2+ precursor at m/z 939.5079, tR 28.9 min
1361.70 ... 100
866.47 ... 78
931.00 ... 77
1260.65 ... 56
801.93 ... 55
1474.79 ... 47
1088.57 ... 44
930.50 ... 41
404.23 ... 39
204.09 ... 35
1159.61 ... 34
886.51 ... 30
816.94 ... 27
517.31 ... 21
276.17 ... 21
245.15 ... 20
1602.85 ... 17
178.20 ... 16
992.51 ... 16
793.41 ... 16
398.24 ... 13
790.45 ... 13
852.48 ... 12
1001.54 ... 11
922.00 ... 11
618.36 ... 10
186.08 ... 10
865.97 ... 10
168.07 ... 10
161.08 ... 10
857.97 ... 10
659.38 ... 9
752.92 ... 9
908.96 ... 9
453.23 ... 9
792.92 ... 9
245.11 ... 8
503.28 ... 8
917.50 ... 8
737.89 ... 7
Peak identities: y4 = 503.28, y5 = 659.38, y7 = 886.51, y8 = 1001.54, y9 = 1088.57, y10 = 1159.61, y11 = 1260.65, y12 = 1361.70, y13 = 1474.79, y13^2+ = 737.89, y14 = 1602.85, y14^2+ = 801.93, y15^2+ = 865.97, b2 = 276.17, b3 = 404.23, b4 = 517.31, b5 = 618.36, b7 = 790.45, b9 = 992.51, b14^2+ = 816.94, b15^2+ = 866.47, y14-H2O^2+ = 792.92, y14-NH3^2+ = 793.41, b15-NH3^2+ = 857.97, precursor-H2O^2+ = 930.50, precursor-NH3^2+ = 931.00
Candidate: FKQITTASDNLRKEVQ [secure, 99%]
Elemental formula: C81H136N24O27
Precursor mass error: +0.3 ppm
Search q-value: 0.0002
From protein: Uncharacterized protein (LOC112291799, A0A2K1JIX3)
Protein's organism: Physcomitrium patens
Observed mass: 1877.001 Da
Order not shown by the fragments: N10-L11, K13-E14

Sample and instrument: This one is from Physcomitrium patens. Endogenous peptide extraction as described previously; LC-MS/MS on a Q Exactive HF. Conditions of this sample: material: gametophore; extract: endogenous peptides. There was no protease digestion in this experiment. Which instrument and fragmentation? Q Exactive HF and HCD.